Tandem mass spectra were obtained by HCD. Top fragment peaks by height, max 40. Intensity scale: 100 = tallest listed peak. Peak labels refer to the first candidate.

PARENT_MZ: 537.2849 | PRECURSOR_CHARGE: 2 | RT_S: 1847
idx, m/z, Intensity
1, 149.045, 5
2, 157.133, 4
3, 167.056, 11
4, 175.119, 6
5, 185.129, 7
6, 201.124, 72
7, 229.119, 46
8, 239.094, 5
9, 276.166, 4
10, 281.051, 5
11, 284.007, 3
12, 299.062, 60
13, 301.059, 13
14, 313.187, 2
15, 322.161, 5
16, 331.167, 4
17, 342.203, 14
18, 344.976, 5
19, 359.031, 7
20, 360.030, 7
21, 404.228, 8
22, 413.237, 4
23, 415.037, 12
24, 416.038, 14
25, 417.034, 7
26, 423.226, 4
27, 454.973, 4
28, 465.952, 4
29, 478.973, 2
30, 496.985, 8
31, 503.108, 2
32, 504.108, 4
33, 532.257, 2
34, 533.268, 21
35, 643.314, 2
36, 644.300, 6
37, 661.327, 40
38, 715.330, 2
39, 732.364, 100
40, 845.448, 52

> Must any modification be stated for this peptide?
No, none to report.

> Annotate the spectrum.
y1: 175.119
y2: 276.166
y3: 404.228
y4: 533.268
y5: 661.327
y5++: 331.167
y6: 732.364
y7: 845.448
y7++: 423.226
b2: 229.119
b3: 342.203
b4: 413.237
y5-H2O: 643.314
y5-NH3: 644.300
y5-H2O++: 322.161
a2: 201.124
internal IA-CO: 157.133
internal IA: 185.129
internal IAQ: 313.187

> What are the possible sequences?
DIIAQEQTR
Certainty: confident
Alternative assignments: none in contention

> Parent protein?
Dihydropyrimidinase-related protein 3 (DPYSL3, Q14195), residues 203 to 211.

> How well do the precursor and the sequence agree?
Theory gives m/z 537.2829; the error is then +3.7 ppm.

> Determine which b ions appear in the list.
b2, b3 and b4.

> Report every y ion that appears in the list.
y1, y2, y3, y4, y5, y6 and y7.